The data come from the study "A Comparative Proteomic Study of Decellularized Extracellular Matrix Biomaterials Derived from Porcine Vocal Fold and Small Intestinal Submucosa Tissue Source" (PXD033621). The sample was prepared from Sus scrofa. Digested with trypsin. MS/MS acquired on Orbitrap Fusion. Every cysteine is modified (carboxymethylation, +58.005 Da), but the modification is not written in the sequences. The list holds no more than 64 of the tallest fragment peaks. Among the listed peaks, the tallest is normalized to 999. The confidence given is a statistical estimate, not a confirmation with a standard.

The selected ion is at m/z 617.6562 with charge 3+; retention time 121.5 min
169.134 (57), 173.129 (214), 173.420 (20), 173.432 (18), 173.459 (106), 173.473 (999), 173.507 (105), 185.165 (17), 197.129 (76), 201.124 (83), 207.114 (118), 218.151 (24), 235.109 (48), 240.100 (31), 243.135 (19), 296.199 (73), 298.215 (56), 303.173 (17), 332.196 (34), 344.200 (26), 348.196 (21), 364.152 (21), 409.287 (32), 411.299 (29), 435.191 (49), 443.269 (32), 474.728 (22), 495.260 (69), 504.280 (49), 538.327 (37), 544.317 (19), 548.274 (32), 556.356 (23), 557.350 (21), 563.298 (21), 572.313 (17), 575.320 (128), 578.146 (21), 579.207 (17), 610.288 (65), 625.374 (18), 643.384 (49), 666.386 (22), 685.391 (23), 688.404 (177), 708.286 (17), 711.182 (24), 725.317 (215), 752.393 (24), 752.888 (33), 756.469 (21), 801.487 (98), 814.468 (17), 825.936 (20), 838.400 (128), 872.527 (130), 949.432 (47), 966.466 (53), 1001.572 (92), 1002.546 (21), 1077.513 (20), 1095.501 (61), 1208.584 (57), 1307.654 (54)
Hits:
* SLFPVVLEQLDDYNAK (secure)
Mass error: +0.3 ppm
Matched intensity: 37%
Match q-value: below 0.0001
Residues the ladder does not order: S1-L2, P4-V5, A15-K16
Ions assigned: 173.129 = a2; 201.124 = b2; 218.151 = y2; 296.199 = internal PVV; 332.196 = y3; 344.200 = internal FPV; 348.196 = b3; 409.287 = internal PVVL; 443.269 = internal FPVV; 474.728 = y8-H2O^2; 495.260 = y4; 538.327 = internal PVVLE; 544.317 = b5; 610.288 = y5; 625.374 = b6-H2O; 643.384 = b6; 666.386 = internal PVVLEQ; 708.286 = y6-NH3; 725.317 = y6; 752.393 = y13^2; 752.888 = y13^2 M+1; 756.469 = b7; 825.936 = y14^2; 838.400 = y7; 949.432 = y8-NH3; 966.466 = y8; 1095.501 = y9; 1208.584 = y10; 1307.654 = y11